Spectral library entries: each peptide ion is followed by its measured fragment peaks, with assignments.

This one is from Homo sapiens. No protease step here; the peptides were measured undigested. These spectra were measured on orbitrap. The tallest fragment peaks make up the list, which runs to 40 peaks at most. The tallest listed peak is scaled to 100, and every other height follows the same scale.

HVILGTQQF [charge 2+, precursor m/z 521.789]
74.061;21% [imm. T] 84.045;71% [imm. Q-NH3] 86.097;68% [imm. L/I] 91.058;12% 101.072;95% [imm. Q]
110.072;48% [imm. H] 120.081;100% [imm. F] 129.066;27% 129.103;27% 136.076;27%
159.077;11% [int GT] 166.087;66% [y_1] 201.124;12% 209.140;38% [a_2] 237.135;80% [b_2]
240.098;27% 276.135;59% [y_2-H2O] 277.118;64% [y_2-NH3] 281.124;15% 294.145;16% [y_2]
300.063;31% 302.061;13% 302.185;13% [b_6-H2O++] 331.100;12% 332.210;32% [b_3-H2O]
333.104;34% 350.219;57% [b_3] 388.150;16% 461.218;19% 463.302;44% [b_4]
597.117;41% 601.114;53% 603.363;51% [b_6-H2O] 621.377;24% [b_6] 692.943;11%
696.442;24% 731.415;34% [b_7-H2O] 749.432;16% [b_7] 843.505;11% 1024.600;11%
Confidence in the match: 99%

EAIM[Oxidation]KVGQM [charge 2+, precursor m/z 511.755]
71.085;26% 84.045;13% [imm. E-H2O] 84.081;21% [imm. K-NH3] 85.102;26% 101.060;6%
101.071;6% [imm. Q] 104.053;9% [imm. M] 110.072;9% 111.044;12% 116.071;7%
120.081;15% 129.055;21% 129.103;36% 136.076;16% 143.155;55%
147.065;21% 150.059;17% [y_1] 155.082;5% 166.086;7% 171.186;100%
173.092;13% [a_2] 182.081;7% 183.113;16% 186.088;7% 201.088;13% [b_2]
201.124;35% 203.103;12% 229.118;14% 261.091;6% [y_2-NH3] 268.166;8%
276.138;10% 296.161;6% [b_3-H2O] 365.146;11% 375.205;5% 562.301;17% [y_5]
645.337;9% [y_6-CH4SO] 692.313;6% [y_6-NH3] 708.365;14% 709.341;23% [y_6] 794.417;7%
Confidence in the match: 99%

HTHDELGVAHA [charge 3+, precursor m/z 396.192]
84.045;19% [imm. E-H2O] 84.082;26% 86.097;74% [imm. L/I] 88.040;17% [imm. D] 102.055;15% [imm. E]
110.072;98% [imm. H] 120.081;41% 129.066;8% 129.103;68% 136.076;54%
143.118;7% 165.055;23% 166.087;9% 169.098;21% 182.082;76%
183.114;5% 187.108;67% 188.590;5% [b_3++] 197.129;10% 201.124;33%
209.104;11% [y_2-H2O] 215.103;100% 218.720;8% 226.156;10% 227.114;30% [y_2]
239.972;9% 246.104;15% [b_4++] 279.098;6% 297.109;88% 298.152;9% [y_3]
310.626;9% [b_5++] 314.137;13% 322.662;16% 365.192;6% [int GVAH] 454.242;24% [y_5]
491.200;6% [b_4] 501.196;5% 556.302;23% 620.241;17% [b_5] 790.348;12% [b_7]
Confidence in the match: 99%

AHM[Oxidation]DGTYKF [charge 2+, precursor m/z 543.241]
84.045;2% 84.081;22% [imm. K-NH3] 86.097;5% 110.072;8% [imm. H] 120.081;13% [imm. F]
129.103;100% 136.076;12% [imm. Y] 166.062;4% 166.086;8% [y_1] 180.066;3%
181.109;9% [a_2] 192.077;10% 209.104;36% [b_2] 277.155;3% [y_2-NH3] 292.169;7%
294.181;12% [y_2] 356.141;5% [b_3] 403.128;3% 421.137;2% [int M[Oxidation]DGT] 457.247;2% [y_3]
471.165;3% [b_4] 547.228;3% 565.238;3% [b_6-CH4SO] 611.226;9% [b_6-H2O] 615.310;3% [y_5]
629.235;8% [b_6] 674.311;2% 700.298;3% 710.292;8% 721.269;2%
728.302;8% [b_7-CH4SO] 730.337;3% [y_6] 764.305;5% [a_7] 774.283;6% [b_7-H2O] 792.296;6% [b_7]
813.379;9% [y_7-CH4SO] 877.377;6% [y_7] 1014.440;2% [y_8] 1021.480;2% 1085.475;3% [prec]
Confidence in the match: 99%

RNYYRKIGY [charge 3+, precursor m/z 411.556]
86.096;21% [imm. L/I] 91.055;2% 102.056;2% 104.053;3% 110.072;5%
112.087;2% [imm. R-NH3] 119.049;4% 120.081;4% 129.103;14% 136.076;100% [imm. Y]
143.118;4% 157.108;2% 165.055;15% 182.082;23% [y_1] 183.113;4%
193.097;10% 197.127;3% 201.124;3% 215.139;2% 218.865;1%
235.145;1% 239.104;9% [y_2] 271.152;3% [b_2] 304.383;1% 377.194;3% [b_5++]
385.707;3% 396.218;7% 406.222;2% [a_3] 434.215;8% [b_3] 483.785;7%
497.782;2% [b_7++] 512.295;5% 597.278;1% [b_4] 619.357;2% [y_5-NH3] 864.442;2% [b_6-NH3]
881.476;15% [b_6] 913.489;2% 1051.578;12% [b_8] 1069.591;52% 1232.656;29% [prec]
Confidence in the match: 99%

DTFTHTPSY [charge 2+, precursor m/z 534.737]
74.058;12% 84.082;12% 86.097;17% 88.040;8% [a_1] 110.072;30% [imm. H]
120.081;46% [imm. F] 129.066;6% 129.102;14% 136.076;98% [imm. Y] 144.066;44%
165.055;48% 171.076;9% 180.065;7% 182.082;100% [y_1] 185.092;7% [int PS]
189.087;76% [a_2] 197.129;7% 199.071;6% [b_2-H2O] 201.123;10% 209.103;7%
215.140;19% 217.082;30% [b_2] 239.114;26% [int TH] 251.104;9% [y_2-H2O] 269.114;11% [y_2]
278.654;11% 283.128;10% 322.187;8% 340.160;15% [int THT] 346.138;5% [b_3-H2O]
366.166;13% [y_3] 386.181;9% [int FTH] 467.213;8% [y_4] 487.229;29% [int TFTH] 556.303;19%
685.292;8% [b_6-H2O] 687.306;10% [y_6-H2O] 703.304;22% [b_6] 834.373;13% [y_7-H2O] 852.382;14% [y_7]
Confidence in the match: 99%